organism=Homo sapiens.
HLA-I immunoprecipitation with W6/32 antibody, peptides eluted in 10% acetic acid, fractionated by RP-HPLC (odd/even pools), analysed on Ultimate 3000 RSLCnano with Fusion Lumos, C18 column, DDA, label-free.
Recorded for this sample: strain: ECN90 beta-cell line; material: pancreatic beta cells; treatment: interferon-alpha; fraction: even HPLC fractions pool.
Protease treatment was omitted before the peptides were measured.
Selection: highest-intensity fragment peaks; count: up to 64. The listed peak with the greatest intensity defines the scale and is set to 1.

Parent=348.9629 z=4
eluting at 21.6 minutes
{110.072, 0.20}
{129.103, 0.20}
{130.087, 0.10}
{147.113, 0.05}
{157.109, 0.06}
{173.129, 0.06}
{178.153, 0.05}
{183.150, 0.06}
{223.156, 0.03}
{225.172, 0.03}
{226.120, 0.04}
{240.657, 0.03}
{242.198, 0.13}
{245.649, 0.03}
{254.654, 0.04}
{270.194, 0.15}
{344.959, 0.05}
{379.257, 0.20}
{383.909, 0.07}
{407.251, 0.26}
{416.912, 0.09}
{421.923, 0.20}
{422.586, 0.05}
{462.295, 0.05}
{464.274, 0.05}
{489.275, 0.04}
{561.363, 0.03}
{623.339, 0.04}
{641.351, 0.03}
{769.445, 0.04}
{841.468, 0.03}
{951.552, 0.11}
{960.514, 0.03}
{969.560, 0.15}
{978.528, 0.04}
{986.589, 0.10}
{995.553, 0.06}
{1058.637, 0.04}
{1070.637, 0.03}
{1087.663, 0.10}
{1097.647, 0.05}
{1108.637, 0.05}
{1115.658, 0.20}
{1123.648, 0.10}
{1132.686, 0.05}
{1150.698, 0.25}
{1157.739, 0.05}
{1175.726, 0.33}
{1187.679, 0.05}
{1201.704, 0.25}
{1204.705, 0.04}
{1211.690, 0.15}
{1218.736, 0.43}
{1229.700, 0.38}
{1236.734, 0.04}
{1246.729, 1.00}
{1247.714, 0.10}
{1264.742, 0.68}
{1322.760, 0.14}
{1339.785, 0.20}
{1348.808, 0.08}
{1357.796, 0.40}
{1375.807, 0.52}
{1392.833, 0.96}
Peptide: RIHTVRVRGGNK
Posterior probability: 0.99
Alternatives: none
PTMs: none
Share of listed intensity explained: 50%
Bond coverage: 6 of 11
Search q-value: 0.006
Organism: Homo sapiens
Observed mass: 1391.822 Da
Explained peaks:
147.113	y1
986.589	y9
1123.648	y10
1236.734	y11
270.194	b2
407.251	b3
254.654	b4^2
1132.686	b10
1246.729	b11
129.103	y1-H2O
130.087	y1-NH3
769.445	y7-NH3
969.560	y9-NH3
245.649	b4-H2O^2
1058.637	b9-NH3
1115.658	b10-NH3
1229.700	b11-NH3
242.198	a2
379.257	a3
1218.736	a11
1392.833	prec
110.072	immonium H